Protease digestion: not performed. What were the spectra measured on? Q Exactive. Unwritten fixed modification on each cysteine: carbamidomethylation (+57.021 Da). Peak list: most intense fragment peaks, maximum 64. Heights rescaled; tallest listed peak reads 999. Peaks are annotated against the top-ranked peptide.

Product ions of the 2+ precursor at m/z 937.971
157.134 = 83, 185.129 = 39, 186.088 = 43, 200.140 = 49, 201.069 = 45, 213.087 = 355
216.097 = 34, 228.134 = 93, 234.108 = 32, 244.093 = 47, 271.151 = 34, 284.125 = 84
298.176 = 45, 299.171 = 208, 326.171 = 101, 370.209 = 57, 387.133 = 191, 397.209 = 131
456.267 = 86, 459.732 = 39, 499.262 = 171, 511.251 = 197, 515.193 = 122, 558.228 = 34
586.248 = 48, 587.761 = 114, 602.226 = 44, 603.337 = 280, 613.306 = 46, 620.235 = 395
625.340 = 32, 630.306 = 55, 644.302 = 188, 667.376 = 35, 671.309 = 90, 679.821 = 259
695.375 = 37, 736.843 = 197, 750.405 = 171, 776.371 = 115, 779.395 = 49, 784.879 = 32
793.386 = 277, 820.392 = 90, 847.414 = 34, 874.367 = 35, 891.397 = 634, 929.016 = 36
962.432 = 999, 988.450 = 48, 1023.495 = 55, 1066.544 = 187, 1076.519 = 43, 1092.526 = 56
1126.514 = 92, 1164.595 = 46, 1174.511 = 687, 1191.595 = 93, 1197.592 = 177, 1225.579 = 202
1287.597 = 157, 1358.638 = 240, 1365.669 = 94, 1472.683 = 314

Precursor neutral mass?
(m/z − 1.00728) × 2 = 1873.927 Da.

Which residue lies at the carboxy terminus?
Residue: serine (S).

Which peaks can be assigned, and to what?
b2 +NR 271.151, b4 +LD 499.262, b5 +N 613.306, b6 +Y 776.371, b7 +D 891.397, b8 +A 962.432, b10 +PD 1174.511, b10^2 587.761, b11 +I 1287.597, b11^2 644.302, b12 +A 1358.638, b12^2 679.821, b13 +N 1472.683, b13^2 736.843, b14^2 +I 793.386, b7-17 874.367, b12-17^2 671.309, b15-17^2 820.392, internal IA-28 157.134, internal IA 185.129, internal AN 186.088, internal NI-28 200.140, internal PD 213.087, internal NI 228.134, internal DAP 284.125, internal IAN 299.171, internal PDI 326.171, internal ANIA 370.209, internal APDI 397.209, internal PDIAN 511.251

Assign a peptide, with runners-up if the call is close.
NRLDNYDAPDIANIAIS (secure)

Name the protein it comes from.
Clathrin heavy chain 1 (Cltc, Q68FD5, Mus musculus), residues 1045 to 1061; number of other genes with the same peptide: 1.

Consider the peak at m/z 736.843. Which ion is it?
The peak at m/z 736.843 is b13^2: the first 13 residues (NRLDNYDAPDIAN), charge 2+.

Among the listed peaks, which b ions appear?
b2, b4, b5, b6, b7, b8, b10, b11, b12, b13 and b14.

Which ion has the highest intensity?
m/z 962.432 is labelled b8, which refers to the first 8 residues (NRLDNYDA), charge 1+.